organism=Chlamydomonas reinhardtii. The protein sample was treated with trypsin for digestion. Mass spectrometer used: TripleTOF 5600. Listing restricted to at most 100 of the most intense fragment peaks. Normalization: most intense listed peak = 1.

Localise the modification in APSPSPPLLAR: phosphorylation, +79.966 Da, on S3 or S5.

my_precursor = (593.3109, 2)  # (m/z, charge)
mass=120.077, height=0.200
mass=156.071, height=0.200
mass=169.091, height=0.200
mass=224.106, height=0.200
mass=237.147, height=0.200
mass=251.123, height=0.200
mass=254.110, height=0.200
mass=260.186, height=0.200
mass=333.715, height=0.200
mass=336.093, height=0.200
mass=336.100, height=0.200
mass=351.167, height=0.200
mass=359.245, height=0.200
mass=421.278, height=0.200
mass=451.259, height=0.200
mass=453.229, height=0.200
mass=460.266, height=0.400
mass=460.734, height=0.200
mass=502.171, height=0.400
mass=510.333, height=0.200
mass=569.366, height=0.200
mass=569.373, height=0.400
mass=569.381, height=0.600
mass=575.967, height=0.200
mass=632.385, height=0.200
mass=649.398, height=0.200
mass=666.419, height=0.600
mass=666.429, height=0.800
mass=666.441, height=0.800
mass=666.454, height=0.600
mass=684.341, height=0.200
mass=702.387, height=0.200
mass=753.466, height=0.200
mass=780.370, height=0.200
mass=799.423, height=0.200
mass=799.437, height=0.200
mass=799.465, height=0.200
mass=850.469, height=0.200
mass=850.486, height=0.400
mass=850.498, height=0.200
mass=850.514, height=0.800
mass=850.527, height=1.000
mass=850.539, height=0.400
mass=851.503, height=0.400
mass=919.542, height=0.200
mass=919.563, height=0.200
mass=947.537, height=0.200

Site: S3. Peptide: APS(ph)PSPPLLAR. The site that agrees with b3 at 336.093, y7 at 753.466 and y8 at 850.514 is S3 and not S5.

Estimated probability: 99%
Fragment assignments:
- y6, 666.429
- y8, 850.514
- y9-H3PO4^2, 460.266
- b5-H2O, 502.171
- y5, 569.373
- y6^2, 333.715
- b3, 336.093
- y3, 359.245
- internal PPLL, 421.278
- y6-NH3, 649.398
- y7, 753.466
- y9-H3PO4, 919.542